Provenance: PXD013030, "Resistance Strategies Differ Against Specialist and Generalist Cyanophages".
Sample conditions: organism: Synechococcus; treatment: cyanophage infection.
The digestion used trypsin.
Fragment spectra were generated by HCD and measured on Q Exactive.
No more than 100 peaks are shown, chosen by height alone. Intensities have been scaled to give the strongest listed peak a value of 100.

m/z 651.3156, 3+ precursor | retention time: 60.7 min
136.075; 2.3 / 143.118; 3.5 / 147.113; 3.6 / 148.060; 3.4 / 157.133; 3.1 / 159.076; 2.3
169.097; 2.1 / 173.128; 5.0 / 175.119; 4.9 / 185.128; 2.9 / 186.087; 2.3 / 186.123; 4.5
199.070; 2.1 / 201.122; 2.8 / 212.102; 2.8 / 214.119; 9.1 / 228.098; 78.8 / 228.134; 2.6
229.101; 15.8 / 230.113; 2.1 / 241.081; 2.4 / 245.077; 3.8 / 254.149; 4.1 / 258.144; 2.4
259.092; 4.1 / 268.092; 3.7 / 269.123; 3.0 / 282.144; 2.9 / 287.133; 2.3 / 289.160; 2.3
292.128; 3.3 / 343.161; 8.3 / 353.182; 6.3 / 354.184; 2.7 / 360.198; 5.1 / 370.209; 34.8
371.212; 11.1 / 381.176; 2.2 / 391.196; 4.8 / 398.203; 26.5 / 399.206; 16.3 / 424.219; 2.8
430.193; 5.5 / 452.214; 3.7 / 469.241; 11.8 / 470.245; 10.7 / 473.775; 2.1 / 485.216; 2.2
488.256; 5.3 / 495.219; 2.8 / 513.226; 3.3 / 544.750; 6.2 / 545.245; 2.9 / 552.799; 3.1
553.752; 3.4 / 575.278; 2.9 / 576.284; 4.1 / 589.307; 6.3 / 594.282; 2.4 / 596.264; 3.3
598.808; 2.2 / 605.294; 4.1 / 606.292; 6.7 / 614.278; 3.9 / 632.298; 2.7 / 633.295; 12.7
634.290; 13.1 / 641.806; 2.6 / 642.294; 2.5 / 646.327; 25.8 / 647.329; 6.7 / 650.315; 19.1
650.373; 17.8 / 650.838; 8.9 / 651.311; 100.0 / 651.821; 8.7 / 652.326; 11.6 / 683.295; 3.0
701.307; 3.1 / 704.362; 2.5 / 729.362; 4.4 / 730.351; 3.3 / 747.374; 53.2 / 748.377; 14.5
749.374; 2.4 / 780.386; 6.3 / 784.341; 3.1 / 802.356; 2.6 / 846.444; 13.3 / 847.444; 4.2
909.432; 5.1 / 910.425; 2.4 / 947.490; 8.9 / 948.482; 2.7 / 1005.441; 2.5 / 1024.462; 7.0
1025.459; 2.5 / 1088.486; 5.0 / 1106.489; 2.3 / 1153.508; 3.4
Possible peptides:
- [Carbamidomethyl]-VGESTTSTGQTVTGTQANR	65%
- something else	35%
Assignments: y1 = 175.119; a2 = 186.123; b2 = 214.119; internal VTG = 258.144; internal TGQ-H2O = 269.123; internal TGQ = 287.133; y2 = 289.160; b3 = 343.161; y3 = 360.198; b4 = 430.193; y4-H2O = 470.245; y4 = 488.256; b5-H2O = 513.226; y5 = 589.307; b6-H2O = 614.278; b6 = 632.298; y6 = 646.327; y6 13C = 647.329; precursor³⁺ = 651.311; b7-H2O = 701.307; y7-H2O = 729.362; y7-NH3 = 730.351; y7 = 747.374; y7 13C = 748.377; y7 13C2 = 749.374; b8-H2O = 802.356; y8 = 846.444; y8 13C = 847.444; y9 = 947.490; b10 = 1005.441; b11-H2O = 1088.486; b11 = 1106.489